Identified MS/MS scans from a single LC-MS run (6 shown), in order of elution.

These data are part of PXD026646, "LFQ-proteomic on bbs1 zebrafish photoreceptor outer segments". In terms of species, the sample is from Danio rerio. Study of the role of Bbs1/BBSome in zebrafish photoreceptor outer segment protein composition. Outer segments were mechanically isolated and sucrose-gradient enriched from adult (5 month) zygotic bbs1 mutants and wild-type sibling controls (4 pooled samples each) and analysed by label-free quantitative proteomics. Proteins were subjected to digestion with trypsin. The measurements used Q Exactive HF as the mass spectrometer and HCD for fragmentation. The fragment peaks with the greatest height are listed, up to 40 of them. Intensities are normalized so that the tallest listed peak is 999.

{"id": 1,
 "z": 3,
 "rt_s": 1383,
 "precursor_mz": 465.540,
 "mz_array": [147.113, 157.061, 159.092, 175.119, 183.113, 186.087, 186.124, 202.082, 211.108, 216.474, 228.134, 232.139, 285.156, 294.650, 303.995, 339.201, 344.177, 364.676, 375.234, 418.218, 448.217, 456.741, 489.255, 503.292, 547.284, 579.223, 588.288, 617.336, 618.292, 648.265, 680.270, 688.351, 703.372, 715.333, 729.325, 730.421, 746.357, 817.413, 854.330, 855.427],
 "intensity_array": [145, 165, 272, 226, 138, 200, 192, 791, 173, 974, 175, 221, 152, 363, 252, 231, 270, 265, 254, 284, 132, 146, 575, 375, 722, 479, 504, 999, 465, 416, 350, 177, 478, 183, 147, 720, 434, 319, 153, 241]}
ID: VGKDEWTDDSDK, 0.90
Bond coverage: 4 of 11
Observed mass: 1393.598 Da
Ions assigned: {"147.113": "y1", "159.092": "imm(W)", "579.223": "y5", "648.265": "y11²⁺", "680.270": "y6", "715.333": "b6"}
Probable second peptide in the scan: ANQEAWGR (2+), giving y1 175.119, b2 186.087, y2 232.139, y3 418.218, y4 489.255, y5 618.292, y6 746.357

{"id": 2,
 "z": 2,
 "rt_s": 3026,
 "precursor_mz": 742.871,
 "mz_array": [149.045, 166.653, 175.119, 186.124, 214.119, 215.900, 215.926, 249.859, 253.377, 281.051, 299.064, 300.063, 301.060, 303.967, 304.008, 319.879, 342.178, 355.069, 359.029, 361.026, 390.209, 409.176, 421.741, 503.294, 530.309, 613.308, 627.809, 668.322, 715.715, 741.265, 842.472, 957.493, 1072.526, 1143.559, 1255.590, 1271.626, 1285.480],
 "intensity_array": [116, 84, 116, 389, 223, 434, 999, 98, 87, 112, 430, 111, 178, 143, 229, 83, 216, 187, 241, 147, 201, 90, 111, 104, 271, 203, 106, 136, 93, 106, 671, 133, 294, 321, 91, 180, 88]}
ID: NVQADDPELLASGR, 0.99
Bond coverage: 8 of 13
Observed mass: 1483.727 Da
Ions assigned: {"175.119": "y1", "186.124": "a2", "214.119": "b2", "342.178": "b3", "390.209": "y4", "421.741": "y8²⁺", "503.294": "y5", "627.809": "y12-NH3²⁺", "842.472": "y8", "957.493": "y9", "1072.526": "y10", "1143.559": "y11", "1271.626": "y12"}

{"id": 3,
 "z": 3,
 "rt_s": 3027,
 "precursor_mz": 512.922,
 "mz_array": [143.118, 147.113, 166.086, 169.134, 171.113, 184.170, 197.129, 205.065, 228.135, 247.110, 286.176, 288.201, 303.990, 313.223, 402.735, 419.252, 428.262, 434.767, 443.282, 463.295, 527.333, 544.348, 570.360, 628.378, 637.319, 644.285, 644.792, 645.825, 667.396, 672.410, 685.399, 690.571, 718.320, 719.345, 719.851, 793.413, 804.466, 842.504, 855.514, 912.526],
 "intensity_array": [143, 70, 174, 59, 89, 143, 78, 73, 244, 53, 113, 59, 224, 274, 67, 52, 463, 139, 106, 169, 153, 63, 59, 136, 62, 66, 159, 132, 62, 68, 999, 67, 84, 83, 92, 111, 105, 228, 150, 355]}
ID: VM(ox)SFDHPYINAVK, 0.90
Bond coverage: 5 of 12
Observed mass: 1535.744 Da
Ions assigned: {"147.113": "y1", "247.110": "b2", "402.735": "y7²⁺", "544.348": "y5", "637.319": "y11-NH3²⁺", "645.825": "y11²⁺", "719.345": "y12²⁺", "719.851": "y12²⁺ M+1", "804.466": "y7"}

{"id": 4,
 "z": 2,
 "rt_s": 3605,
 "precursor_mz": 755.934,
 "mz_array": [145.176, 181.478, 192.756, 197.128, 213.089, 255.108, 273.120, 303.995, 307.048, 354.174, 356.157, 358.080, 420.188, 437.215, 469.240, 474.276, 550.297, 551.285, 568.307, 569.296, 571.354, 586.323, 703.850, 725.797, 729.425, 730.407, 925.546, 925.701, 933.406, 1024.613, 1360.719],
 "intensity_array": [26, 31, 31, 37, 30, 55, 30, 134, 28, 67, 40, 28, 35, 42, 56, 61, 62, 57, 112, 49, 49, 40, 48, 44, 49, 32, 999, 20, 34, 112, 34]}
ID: LTNGTVPVASPVLSR, 0.90
Bond coverage: 4 of 14
Observed mass: 1509.853 Da
Ions assigned: {"197.128": "b2-H2O", "255.108": "internal TNG-H2O", "273.120": "internal TNG", "469.240": "b5-H2O", "568.307": "b6-H2O", "569.296": "b6-NH3", "571.354": "y5", "586.323": "b6", "729.425": "y7", "925.546": "y9", "1024.613": "y10"}

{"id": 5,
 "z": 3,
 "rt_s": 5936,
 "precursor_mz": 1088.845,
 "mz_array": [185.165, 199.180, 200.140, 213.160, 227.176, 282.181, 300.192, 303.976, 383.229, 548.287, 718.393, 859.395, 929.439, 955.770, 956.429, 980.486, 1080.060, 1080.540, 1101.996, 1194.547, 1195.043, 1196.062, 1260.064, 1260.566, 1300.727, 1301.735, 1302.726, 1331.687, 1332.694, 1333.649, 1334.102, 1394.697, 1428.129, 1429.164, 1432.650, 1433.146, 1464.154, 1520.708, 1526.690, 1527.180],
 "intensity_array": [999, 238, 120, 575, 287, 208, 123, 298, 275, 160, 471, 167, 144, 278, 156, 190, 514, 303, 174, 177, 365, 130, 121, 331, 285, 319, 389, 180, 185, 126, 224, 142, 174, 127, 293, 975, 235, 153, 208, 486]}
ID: VISTPTFMWETDYHYHYIFDGIGNMVK, 0.90
Bond coverage: 8 of 26
Observed mass: 3263.513 Da
Ions assigned: {"185.165": "a2", "213.160": "b2", "282.181": "b3-H2O", "300.192": "b3", "383.229": "b4-H2O", "548.287": "y5", "718.393": "y7", "980.486": "y9", "1194.547": "y19²⁺", "1195.043": "y19²⁺ M+1", "1260.064": "y20²⁺", "1260.566": "y20²⁺ M+1", "1432.650": "y23²⁺", "1433.146": "y23²⁺ M+1", "1526.690": "y25²⁺", "1527.180": "y25²⁺ M+1"}

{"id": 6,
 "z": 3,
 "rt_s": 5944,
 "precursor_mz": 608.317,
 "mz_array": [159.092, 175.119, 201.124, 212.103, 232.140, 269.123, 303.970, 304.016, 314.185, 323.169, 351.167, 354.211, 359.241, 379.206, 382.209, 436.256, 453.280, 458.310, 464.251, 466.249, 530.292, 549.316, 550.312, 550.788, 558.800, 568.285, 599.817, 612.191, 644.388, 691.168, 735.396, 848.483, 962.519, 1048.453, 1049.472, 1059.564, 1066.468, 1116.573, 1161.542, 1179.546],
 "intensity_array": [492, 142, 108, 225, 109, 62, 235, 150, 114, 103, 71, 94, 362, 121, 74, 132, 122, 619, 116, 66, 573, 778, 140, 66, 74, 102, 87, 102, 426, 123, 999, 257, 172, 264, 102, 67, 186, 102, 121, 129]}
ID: EVLLHEDDDLWVALR, 0.90
Bond coverage: 5 of 14
Observed mass: 1821.929 Da
Ions assigned: {"159.092": "imm(W)", "175.119": "y1", "201.124": "a2", "314.185": "y5-NH3²⁺", "359.241": "y3", "458.310": "y4", "644.388": "y5", "1048.453": "b9-H2O", "1066.468": "b9", "1161.542": "b10-H2O", "1179.546": "b10"}
Probable second peptide in the scan: VGPNLWGLFGR (2+), giving y2 232.140, y3 379.206, y5 549.316, y6 735.396, y7 848.483, y8 962.519